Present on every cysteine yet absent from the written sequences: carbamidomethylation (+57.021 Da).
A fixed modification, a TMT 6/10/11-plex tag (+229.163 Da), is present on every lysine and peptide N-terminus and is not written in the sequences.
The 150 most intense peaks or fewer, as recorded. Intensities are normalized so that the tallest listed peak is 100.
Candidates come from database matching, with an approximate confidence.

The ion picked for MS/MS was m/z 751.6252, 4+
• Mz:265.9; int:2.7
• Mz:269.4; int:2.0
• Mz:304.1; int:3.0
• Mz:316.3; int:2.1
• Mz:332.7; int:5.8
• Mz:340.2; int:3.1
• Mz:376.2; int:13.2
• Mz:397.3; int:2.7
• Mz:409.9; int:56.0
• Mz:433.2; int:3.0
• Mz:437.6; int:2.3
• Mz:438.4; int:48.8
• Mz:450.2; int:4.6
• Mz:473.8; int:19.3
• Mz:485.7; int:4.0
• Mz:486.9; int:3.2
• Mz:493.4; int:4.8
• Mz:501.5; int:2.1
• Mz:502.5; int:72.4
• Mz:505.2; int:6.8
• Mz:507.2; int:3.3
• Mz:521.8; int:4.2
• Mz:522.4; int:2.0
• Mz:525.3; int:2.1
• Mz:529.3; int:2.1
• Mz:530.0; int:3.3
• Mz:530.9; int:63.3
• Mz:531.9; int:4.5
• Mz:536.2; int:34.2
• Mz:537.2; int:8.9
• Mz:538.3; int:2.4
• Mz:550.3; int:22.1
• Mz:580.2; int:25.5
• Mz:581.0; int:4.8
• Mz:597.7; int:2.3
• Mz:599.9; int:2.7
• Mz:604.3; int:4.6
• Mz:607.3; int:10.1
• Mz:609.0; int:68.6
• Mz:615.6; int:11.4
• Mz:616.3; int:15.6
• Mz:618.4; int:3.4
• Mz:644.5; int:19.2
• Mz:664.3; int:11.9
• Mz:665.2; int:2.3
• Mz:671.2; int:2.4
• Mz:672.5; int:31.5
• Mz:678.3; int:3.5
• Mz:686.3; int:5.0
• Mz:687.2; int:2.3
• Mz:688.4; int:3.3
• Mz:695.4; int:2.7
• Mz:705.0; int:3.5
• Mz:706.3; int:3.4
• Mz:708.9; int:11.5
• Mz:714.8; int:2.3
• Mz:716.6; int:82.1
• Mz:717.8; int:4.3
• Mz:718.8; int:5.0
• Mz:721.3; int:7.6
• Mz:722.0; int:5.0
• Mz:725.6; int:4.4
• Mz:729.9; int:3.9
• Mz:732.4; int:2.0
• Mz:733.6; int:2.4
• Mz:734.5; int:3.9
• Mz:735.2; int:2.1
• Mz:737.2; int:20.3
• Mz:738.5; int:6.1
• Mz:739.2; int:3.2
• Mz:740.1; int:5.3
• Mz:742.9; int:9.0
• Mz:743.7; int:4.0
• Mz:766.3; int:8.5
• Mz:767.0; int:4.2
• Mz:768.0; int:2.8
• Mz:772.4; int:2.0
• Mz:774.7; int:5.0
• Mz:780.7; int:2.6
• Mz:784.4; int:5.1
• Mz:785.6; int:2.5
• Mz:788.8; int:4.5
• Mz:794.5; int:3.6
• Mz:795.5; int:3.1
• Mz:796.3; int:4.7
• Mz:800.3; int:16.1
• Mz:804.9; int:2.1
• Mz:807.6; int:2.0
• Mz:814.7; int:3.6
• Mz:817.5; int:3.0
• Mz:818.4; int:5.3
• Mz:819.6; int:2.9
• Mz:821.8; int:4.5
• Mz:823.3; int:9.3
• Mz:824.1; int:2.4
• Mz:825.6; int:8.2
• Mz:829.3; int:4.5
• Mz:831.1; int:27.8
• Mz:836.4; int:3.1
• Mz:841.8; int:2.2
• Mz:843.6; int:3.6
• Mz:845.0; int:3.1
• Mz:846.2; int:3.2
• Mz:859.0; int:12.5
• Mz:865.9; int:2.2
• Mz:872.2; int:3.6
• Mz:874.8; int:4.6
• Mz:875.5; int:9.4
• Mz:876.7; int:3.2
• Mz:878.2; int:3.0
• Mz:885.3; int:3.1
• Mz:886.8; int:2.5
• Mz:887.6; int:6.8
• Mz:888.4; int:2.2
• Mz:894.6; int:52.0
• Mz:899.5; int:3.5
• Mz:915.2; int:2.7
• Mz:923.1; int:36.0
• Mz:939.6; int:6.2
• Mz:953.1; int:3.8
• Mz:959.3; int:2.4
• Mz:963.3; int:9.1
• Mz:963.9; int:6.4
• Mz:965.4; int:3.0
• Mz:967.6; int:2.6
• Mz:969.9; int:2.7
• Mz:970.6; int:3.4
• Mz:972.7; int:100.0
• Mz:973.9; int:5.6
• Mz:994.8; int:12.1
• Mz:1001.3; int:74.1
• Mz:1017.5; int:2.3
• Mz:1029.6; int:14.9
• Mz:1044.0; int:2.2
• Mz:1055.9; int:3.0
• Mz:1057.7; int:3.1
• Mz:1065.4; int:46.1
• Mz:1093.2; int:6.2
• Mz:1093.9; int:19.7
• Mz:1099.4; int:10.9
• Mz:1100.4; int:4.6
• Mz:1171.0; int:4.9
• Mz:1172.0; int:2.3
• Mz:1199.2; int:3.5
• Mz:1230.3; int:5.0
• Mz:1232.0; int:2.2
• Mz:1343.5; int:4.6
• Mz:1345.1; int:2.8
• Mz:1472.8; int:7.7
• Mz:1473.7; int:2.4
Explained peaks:
  376.2 y1 +K
  536.2 y2 +C
  607.3 y3 +A
  664.3 y4 +G
  721.3 y5 +G
  818.4 y6 +P
  409.9 y6 2+
  875.5 y7 +G
  438.4 y7 2+
  473.8 y8 2+ +A
  502.5 y9 2+ +G
  530.9 y10 2+ +G
  580.2 y11 2+ +V
  609.0 y12 2+ +G
  644.5 y13 2+ +A
  708.9 y14 2+ +E
  831.1 y16 2+ +ED
  784.4 b5
  899.5 b6 +D
  970.6 b7 +A
  1099.4 b8 +E
  550.3 b8 2+
  672.5 b10 2+ +ML
  1472.8 b11 +E
  859.0 b13 2+ +DE
  894.6 b14 2+ +A
  923.1 b15 2+ +G
  972.7 b16 2+ +V
  1001.3 b17 2+ +G
  1029.6 b18 2+ +G
  1065.4 b19 2+ +A
  1093.9 b20 2+ +G
  800.3 y6-H2O
  766.3 y15 2+ or b5-H2O
  537.2 y2 13C
  665.2 y4 13C
  785.6 b5 13C
  1100.4 b8 13C
  1473.7 b11 13C
Peptide call: LQEALDAEMLEDEAGVGGAGPGGACK
Confidence: very strong
Also possible: none
Modified residues: only the fixed ones
Explained intensity: 65%
Cleavages seen: 20 of 25
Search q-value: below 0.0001
Neutral mass: 3002.472 Da
Stretches of unproven order: L1-L5, M9-L10

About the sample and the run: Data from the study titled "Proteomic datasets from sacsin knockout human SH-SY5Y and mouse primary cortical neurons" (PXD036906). The sample was sourced from Mus musculus. The digestion used trypsin. Precursors were fragmented using CID. The fragment scans are low resolution (about ±0.5 m/z).